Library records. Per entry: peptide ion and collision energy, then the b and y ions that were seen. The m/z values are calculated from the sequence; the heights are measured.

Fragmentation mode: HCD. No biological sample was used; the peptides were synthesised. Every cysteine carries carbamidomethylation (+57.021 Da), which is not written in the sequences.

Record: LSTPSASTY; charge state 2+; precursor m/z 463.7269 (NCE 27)
182.081 (100) "y1"
201.123 (29) "b2"
283.129 (5) "y2"
302.171 (6) "b3"
625.283 (14) "y6"
726.330 (11) "y7"
813.362 (4) "y8"

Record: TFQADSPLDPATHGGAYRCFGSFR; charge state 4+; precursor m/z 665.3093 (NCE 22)
175.119 (1) "y1"
249.123 (48) "b2"
377.182 (33) "b3"
448.219 (19) "b4"
472.219 (2) "y12^3"
505.902 (2) "y13^3"
561.932 (65) "y15^3"
563.246 (13) "b5"
600.274 (9) "y16^3"
610.785 (2) "y10^2"
629.299 (3) "b18^3"
637.969 (4) "y17^3"
639.296 (7) "y11^2"
650.278 (12) "b6"
670.320 (100) "y18^3"
699.330 (61) "y19^3"
707.825 (3) "y12^2"
731.665 (3) "b20^3"
737.673 (70) "y20^3"
758.349 (4) "y13^2"
761.352 (97) "y21^3"
804.038 (60) "y22^3"
842.394 (24) "y15^2"
899.908 (6) "y16^2"
975.442 (5) "b9"
1004.976 (6) "y18^2"

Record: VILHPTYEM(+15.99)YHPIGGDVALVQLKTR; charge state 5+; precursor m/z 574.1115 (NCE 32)
175.119 (14) "y1"
213.160 (33) "b2"
259.176 (2) "y4^2"
276.167 (16) "y2"
323.206 (11) "y5^2"
372.740 (28) "y6^2"
404.262 (31) "y3"
429.282 (20) "y7^2"
463.303 (12) "b4"
464.801 (18) "y8^2"
489.628 (8) "y14^3"
514.335 (4) "y9^2"
517.346 (50) "y4"
628.870 (18) "y12^2"
645.404 (100) "y5"
685.412 (4) "y13^2"
733.938 (44) "y14^2"
736.049 (8) "y19^3"
744.473 (58) "y6"
769.732 (6) "y20^3"
802.083 (66) "y21^3"
805.905 (3) "b13^2"
857.557 (24) "y7"
920.440 (27) "b16^2"
928.594 (19) "y8"
969.975 (6) "b17^2"
1005.493 (6) "b18^2"
1022.038 (5) "y18^2"
1027.662 (6) "y9"
1103.570 (10) "y19^2"
1154.094 (8) "y20^2"
1256.732 (12) "y12"
1466.869 (8) "y14"

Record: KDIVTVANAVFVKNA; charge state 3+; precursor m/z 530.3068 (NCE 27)
204.098 (6) "y2"
244.129 (3) "b2"
279.168 (1) "b5^2"
289.668 (13) "y5^2"
328.703 (2) "b6^2"
332.193 (39) "y3"
339.203 (7) "y6^2"
357.213 (4) "b3"
364.221 (9) "b7^2"
421.243 (16) "b8^2"
431.261 (31) "y4"
431.743 (1) "y8^2"
456.282 (12) "b4"
456.761 (42) "b9^2"
467.261 (1) "y9^2"
506.295 (2) "b10^2"
557.329 (14) "b5"
578.330 (100) "y5"
579.830 (1) "b11^2"
656.398 (32) "b6"
677.398 (29) "y6"
727.435 (23) "b7"
748.435 (7) "y7"
750.433 (3) "b14^2"
841.478 (32) "b8"
862.478 (6) "y8"
912.515 (45) "b9"
933.515 (2) "y9"
1011.583 (8) "b10"
1158.652 (2) "b11"
1257.720 (1) "b12"

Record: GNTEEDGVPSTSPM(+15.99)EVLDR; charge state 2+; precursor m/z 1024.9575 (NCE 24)
175.119 (1) "y1"
273.119 (1) "b3"
290.146 (1) "y2"
402.162 (1) "b4"
403.230 (3) "y3"
502.298 (1) "y4"
531.205 (2) "b5"
624.300 (1) "y11^2"
646.231 (2) "b6"
703.253 (2) "b7"
802.321 (27) "b8"
875.429 (6) "y7"
899.374 (1) "b9"
939.425 (1) "y17^2"
962.461 (5) "y8"
986.406 (1) "b10"
1063.509 (2) "y9"
1087.454 (1) "b11"
1150.541 (2) "y10"
1174.486 (2) "b12"
1247.594 (100) "y11"
1346.662 (1) "y12"
1403.683 (4) "y13"
1518.710 (2) "y14"
1646.685 (1) "b16"
1647.753 (1) "y15"

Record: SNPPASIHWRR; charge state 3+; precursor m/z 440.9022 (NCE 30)
175.119 (13) "y1"
202.082 (15) "b2"
299.135 (1) "b3"
327.683 (1) "y4^2"
331.220 (1) "y2"
384.225 (1) "y5^2"
427.741 (3) "y6^2"
463.259 (11) "y7^2"
511.786 (100) "y8^2"
517.299 (1) "y3"
560.312 (96) "y9^2"
617.334 (1) "y10^2"
654.358 (2) "y4"
925.511 (1) "y7"
1022.564 (1) "y8"

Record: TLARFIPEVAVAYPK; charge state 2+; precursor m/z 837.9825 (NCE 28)
147.113 (5) "y1"
215.139 (1) "b2"
244.166 (100) "y2"
407.229 (22) "y3"
442.277 (2) "b4"
464.766 (2) "b8^2"
478.266 (11) "y4"
514.300 (18) "b9^2"
549.819 (50) "b10^2"
577.334 (4) "y5"
589.346 (1) "b5"
599.353 (26) "b11^2"
634.872 (18) "b12^2"
648.372 (3) "y6"
702.430 (11) "b6"
716.403 (1) "b13^2"
747.440 (2) "y7"
764.930 (1) "b14^2"
928.525 (7) "b8"
973.535 (9) "y9"
1027.594 (5) "b9"
1086.619 (1) "y10"
1098.631 (17) "b10"
1197.699 (10) "b11"
1233.688 (2) "y11"
1268.736 (27) "b12"
1431.799 (61) "b13"

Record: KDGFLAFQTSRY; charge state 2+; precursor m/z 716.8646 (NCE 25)
182.081 (23) "y1"
244.129 (40) "b2"
301.151 (8) "b3"
338.182 (4) "y2"
425.214 (11) "y3"
448.219 (19) "b4"
504.761 (2) "b9^2"
526.262 (19) "y4"
561.303 (38) "b5"
626.328 (41) "b11^2"
632.340 (28) "b6"
654.321 (29) "y5"
779.409 (15) "b7"
801.389 (72) "y6"
872.426 (100) "y7"
907.467 (8) "b8"
985.510 (53) "y8"
1008.515 (6) "b9"
1095.547 (3) "b10"
1132.579 (10) "y9"
1189.600 (38) "y10"
1304.627 (49) "y11"

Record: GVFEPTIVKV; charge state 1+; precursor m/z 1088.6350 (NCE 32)
157.097 (4) "b2"
246.181 (27) "y2"
304.166 (34) "b3"
345.250 (20) "y3"
433.208 (47) "b4"
458.334 (9) "y4"
530.261 (7) "b5"
559.381 (3) "y5"
631.309 (29) "b6"
656.434 (100) "y6"
744.393 (50) "b7"
785.477 (9) "y7"
843.461 (34) "b8"
932.545 (9) "y8"
971.556 (4) "b9"

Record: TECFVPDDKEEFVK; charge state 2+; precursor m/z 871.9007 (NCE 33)
147.113 (7) "y1"
231.098 (19) "b2"
246.181 (4) "y2"
391.128 (40) "b3"
393.250 (4) "y3"
522.292 (7) "y4"
538.197 (17) "b4"
553.772 (8) "y9^2"
603.306 (2) "y10^2"
637.265 (6) "b5"
651.335 (5) "y5"
675.780 (1) "b11^2"
676.840 (1) "y11^2"
756.856 (7) "y12^2"
779.430 (9) "y6"
821.377 (1) "y13^2"
894.457 (8) "y7"
1009.484 (4) "y8"
1106.536 (100) "y9"
1205.605 (14) "y10"
1221.509 (1) "b10"
1350.552 (2) "b11"
1352.673 (8) "y11"
1497.620 (1) "b12"
1512.704 (3) "y12"

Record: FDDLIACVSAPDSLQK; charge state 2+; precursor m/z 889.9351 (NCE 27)
147.113 (17) "y1"
378.130 (61) "b3"
491.214 (44) "b4"
604.298 (22) "b5"
675.335 (16) "b6"
687.367 (55) "y6"
701.374 (13) "y13^2"
758.404 (24) "y7"
845.436 (65) "y8"
944.505 (31) "y9"
1104.535 (45) "y10"
1175.573 (100) "y11"
1288.657 (27) "y12"

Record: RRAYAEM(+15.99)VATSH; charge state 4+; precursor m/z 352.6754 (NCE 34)
156.077 (47) "y1"
157.108 (1) "b2^2"
192.627 (2) "b3^2"
208.100 (1) "y4^2"
243.109 (17) "y2"
249.801 (1) "b6^3"
274.159 (6) "b4^2"
298.813 (1) "b7^3"
309.677 (28) "b5^2"
313.210 (1) "b2"
344.156 (12) "y3"
374.198 (100) "b6^2"
384.247 (1) "b3"
415.194 (9) "y4"
418.208 (1) "b11^3"
447.716 (18) "b7^2"
497.250 (1) "b8^2"
514.262 (1) "y5"
547.310 (1) "b4"
618.347 (1) "b5"
747.390 (2) "b6"
894.425 (1) "b7"

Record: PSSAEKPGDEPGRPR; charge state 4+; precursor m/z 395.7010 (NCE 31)
175.119 (3) "y1"
185.092 (5) "b2"
272.124 (4) "b3"
272.172 (4) "y2"
291.677 (32) "y5^2"
327.502 (29) "y9^3"
343.161 (4) "b4"
356.198 (21) "y6^2"
370.200 (2) "y10^3"
413.712 (3) "y7^2"
436.893 (7) "y12^3"
442.223 (22) "y8^2"
465.904 (13) "y13^3"
472.204 (5) "b5"
490.749 (100) "y9^2"
494.915 (27) "y14^3"
554.797 (9) "y10^2"
582.347 (6) "y5"
600.299 (3) "b6"
619.318 (9) "y11^2"
654.836 (7) "y12^2"
711.390 (2) "y6"
883.438 (1) "y8"